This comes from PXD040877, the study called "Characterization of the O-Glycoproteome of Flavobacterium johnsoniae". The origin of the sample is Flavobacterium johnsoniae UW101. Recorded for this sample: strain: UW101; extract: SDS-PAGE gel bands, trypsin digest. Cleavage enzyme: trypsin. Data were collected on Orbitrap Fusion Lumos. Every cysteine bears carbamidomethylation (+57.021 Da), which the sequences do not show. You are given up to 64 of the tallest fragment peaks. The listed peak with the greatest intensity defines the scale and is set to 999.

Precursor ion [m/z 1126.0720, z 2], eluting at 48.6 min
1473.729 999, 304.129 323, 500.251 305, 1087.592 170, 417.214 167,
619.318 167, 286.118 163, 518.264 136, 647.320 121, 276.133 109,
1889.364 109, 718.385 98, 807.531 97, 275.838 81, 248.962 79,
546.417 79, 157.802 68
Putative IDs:
* (ac)-NFLTFIPSSDQQIVTSQQR, possible
Observed mass: 2250.129 Da
Peak identities: 1473.729 = y13; 304.129 = b2; 500.251 = b4-H2O; 1087.592 = y9; 417.214 = b3; 619.318 = y5; 286.118 = b2-H2O; 518.264 = b4; 647.320 = b5-H2O; 276.133 = a2; 718.385 = y6